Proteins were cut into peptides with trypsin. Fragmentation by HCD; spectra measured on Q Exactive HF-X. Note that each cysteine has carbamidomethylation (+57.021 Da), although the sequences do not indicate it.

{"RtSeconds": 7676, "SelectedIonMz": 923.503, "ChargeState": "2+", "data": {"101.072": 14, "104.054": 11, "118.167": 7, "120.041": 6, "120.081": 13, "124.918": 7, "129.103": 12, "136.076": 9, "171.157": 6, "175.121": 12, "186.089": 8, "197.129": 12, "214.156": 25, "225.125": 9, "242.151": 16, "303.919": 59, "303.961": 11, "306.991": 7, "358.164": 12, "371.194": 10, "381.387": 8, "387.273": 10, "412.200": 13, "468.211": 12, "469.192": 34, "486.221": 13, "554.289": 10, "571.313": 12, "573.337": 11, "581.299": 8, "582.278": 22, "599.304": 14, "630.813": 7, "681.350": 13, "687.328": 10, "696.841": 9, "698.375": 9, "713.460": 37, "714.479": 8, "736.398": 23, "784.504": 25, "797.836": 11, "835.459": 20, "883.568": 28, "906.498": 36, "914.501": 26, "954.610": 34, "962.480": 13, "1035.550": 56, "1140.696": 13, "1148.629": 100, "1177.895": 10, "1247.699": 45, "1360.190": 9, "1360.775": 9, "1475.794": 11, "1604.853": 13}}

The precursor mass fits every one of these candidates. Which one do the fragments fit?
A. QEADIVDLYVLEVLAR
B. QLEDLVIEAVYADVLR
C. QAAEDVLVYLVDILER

Pick B, QLEDLVIEAVYADVLR. Matches (b and y ions) = 1 for A, 17 for B and 1 for C.

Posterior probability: 0.99
Marked peaks:
- 175.12: y1
- 387.27: y3
- 573.34: y5
- 736.40: y6
- 835.46: y7
- 906.50: y8
- 1035.55: y9
- 1148.63: y10
- 1247.70: y11
- 1360.78: y12
- 1475.79: y13
- 1604.85: y14
- 242.15: b2
- 371.19: b3
- 486.22: b4
- 599.30: b5
- 698.38: b6
- 225.13: b2-NH3
- 468.21: b4-H2O
- 469.19: b4-NH3
- 581.30: b5-H2O
- 582.28: b5-NH3
- 681.35: b6-NH3
- 101.07: a1
- 214.16: a2
- 571.31: a5
- 914.50: precursor-H2O^2
- 358.16: internal LED
- 136.08: imm Y